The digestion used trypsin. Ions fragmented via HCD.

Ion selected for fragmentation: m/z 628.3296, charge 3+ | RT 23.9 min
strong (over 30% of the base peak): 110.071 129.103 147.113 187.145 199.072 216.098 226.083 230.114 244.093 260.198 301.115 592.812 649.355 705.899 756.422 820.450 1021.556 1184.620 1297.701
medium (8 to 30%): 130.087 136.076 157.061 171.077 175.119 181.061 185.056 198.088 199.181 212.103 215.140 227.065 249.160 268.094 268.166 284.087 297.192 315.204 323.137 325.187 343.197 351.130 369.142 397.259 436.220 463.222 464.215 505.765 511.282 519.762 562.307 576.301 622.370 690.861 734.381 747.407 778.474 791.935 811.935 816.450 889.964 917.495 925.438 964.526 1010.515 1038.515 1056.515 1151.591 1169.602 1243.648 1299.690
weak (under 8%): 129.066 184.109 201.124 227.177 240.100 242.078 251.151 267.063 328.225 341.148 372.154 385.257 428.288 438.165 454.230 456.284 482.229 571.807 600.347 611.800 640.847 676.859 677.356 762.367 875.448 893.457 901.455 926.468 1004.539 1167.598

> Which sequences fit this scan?
NEGATILYGGERPQHLK
Confidence: 99%

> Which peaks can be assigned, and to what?
110.071 imm. H | 129.066 internal-GA | 129.103 y1-H2O | 130.087 y1-NH3 | 136.076 imm. Y | 147.113 y1 | 187.145 internal-TI-CO | 199.181 internal-IL-CO | 212.103 internal-GAT-H2O | 215.140 internal-TI | 216.098 a2 | 226.083 b2-H2O | 227.065 b2-NH3 | 227.177 internal-IL | 230.114 internal-GAT | 244.093 b2 | 251.151 internal-HL | 260.198 y2 | 284.087 b3-NH3 | 301.115 b3 | 328.225 internal-TIL | 343.197 internal-GATI | 372.154 b4 | 397.259 y3 | 511.282 y9^2 | 592.812 y10^2 | 622.370 y5 | 640.847 y11-NH3^2 | 649.355 y11^2 | 705.899 y12^2 | 756.422 y13^2 | 778.474 y6 | 791.935 y14^2 | 811.935 y15-NH3^2 | 820.450 y15^2 | 964.526 y8 | 1004.539 y9-NH3 | 1021.556 y9 | 1167.598 y10-NH3 | 1184.620 y10 | 1297.701 y11

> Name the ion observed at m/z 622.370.
The identity of the m/z 622.370 peak is y5: the last 5 residues (PQHLK), charge 1+.

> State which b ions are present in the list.
b2, b3 and b4.

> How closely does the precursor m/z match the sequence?
Theoretical m/z = 628.3305, thus error = -1.5 ppm.